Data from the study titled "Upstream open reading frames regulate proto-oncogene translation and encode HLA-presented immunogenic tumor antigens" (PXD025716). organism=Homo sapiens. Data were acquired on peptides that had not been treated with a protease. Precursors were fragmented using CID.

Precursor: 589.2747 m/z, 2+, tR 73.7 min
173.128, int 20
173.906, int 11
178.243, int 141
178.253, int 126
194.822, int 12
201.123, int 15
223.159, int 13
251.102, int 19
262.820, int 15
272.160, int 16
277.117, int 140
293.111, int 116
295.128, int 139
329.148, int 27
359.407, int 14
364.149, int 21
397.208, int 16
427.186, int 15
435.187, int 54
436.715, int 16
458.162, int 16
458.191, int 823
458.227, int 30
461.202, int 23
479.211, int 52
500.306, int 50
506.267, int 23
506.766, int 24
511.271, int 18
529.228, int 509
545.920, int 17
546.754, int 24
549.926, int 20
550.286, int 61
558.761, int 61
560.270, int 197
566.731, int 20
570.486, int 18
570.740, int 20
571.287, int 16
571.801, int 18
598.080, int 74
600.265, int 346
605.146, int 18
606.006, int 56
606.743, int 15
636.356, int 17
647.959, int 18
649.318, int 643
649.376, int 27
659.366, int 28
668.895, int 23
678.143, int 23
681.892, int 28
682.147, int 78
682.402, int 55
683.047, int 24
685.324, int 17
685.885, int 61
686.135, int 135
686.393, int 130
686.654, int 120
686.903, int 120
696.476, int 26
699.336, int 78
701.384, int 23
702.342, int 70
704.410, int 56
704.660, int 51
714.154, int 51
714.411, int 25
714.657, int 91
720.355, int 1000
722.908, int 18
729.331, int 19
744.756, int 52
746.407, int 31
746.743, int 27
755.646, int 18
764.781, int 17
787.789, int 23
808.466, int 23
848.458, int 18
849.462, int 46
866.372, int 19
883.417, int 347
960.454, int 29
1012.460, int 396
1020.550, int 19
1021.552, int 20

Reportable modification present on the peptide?
Negative.

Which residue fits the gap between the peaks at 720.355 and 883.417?
The step is 163.062; tyrosine (Y) has residue mass 163.063 and matches it.

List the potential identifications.
VYSEVAAYEF
Confidence: 99%
Not ruled out: nothing close

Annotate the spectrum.
720.355 b7, 458.191 y3, 649.318 b6, 529.228 y4, 1012.460 b9, 883.417 b8, 600.265 y5, 560.270 b5-H2O, 277.117 y2-H2O, 295.128 y2, 293.111 int YE, 699.336 y6, 702.342 b7-H2O, 435.187 int AAYE, 479.211 b4, 461.202 b4-H2O, 364.149 int AYE, 251.102 int YS